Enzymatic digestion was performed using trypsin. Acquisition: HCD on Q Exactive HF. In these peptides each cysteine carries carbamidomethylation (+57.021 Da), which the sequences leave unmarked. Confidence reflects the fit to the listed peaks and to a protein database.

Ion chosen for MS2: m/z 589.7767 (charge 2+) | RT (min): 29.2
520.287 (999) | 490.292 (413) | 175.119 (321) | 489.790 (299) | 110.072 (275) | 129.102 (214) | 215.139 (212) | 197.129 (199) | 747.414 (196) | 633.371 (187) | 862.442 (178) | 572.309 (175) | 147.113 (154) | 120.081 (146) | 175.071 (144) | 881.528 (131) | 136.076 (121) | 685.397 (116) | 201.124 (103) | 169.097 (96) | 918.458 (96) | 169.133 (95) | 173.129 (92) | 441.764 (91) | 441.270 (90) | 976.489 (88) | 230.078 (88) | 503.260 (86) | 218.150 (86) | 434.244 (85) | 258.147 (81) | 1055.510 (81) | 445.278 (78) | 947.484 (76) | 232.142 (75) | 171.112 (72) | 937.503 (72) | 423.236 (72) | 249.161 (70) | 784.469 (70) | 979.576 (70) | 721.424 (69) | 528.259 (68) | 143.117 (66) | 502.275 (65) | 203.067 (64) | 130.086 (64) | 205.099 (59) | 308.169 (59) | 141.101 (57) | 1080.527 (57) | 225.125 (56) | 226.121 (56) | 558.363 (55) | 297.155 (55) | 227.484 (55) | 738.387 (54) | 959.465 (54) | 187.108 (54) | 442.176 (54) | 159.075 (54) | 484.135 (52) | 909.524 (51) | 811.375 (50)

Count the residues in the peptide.
It has 10 residues.

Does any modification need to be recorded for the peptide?
No, nothing to report.

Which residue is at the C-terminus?
R = arginine.

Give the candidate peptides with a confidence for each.
DSNDNLPTFR
Probability correct: 0.99

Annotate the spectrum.
imm F = 120.081 | a2 = 175.071 | y1 = 175.119 | b2 = 203.067 | y3 = 423.236 | y4-H2O = 502.275 | y4-NH3 = 503.260 | y4 = 520.287 | y5 = 633.371 | y6 = 747.414 | y7 = 862.442 | y8-NH3 = 959.465 | y8 = 976.489

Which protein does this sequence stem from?
Desmocollin-3 (DSC3, Q28060), residues 346 to 355.

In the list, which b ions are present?
b2.

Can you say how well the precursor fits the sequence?
The error is +2.1 ppm, given a calculated m/z of 589.7755.

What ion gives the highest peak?
The peak at m/z 520.287 is y4: the last 4 residues (PTFR), charge 1+.